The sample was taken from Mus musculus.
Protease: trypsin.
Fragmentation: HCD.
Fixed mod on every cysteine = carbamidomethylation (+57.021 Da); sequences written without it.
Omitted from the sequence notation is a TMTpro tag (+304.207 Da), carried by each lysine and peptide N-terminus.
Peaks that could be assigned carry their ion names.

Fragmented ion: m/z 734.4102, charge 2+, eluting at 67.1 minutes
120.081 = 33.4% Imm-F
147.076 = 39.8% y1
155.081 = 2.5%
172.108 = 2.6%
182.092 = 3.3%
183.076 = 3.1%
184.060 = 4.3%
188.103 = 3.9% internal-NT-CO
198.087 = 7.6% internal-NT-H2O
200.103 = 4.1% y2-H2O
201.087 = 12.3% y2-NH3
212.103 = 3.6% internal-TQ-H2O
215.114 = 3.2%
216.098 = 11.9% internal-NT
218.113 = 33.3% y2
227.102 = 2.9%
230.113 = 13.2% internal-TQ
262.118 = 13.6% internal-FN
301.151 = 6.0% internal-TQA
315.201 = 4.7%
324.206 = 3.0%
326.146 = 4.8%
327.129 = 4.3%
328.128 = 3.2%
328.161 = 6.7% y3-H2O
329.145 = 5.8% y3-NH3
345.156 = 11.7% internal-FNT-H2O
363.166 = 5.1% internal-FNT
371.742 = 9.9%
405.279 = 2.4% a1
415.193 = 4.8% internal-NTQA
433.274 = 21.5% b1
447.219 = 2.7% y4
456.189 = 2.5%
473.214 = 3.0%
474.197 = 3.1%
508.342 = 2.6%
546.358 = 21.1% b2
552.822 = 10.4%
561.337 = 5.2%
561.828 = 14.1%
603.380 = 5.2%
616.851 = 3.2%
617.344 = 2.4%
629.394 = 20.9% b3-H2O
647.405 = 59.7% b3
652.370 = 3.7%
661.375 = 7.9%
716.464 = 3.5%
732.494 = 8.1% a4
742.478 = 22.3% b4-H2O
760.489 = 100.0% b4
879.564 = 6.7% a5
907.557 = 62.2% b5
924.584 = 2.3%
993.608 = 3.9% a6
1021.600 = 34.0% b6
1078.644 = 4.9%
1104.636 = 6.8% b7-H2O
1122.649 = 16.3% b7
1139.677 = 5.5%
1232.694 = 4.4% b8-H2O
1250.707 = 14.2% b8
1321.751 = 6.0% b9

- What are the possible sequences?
  QLTIFNTQAQ
Confidence: very high

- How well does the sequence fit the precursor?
  Computed m/z 734.4100, giving +0.3 ppm error.

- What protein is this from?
  Neurexin-3 (Nrxn3, Q6P9K9), residues 1238 to 1247; the same sequence is also encoded elsewhere (other genes: 1).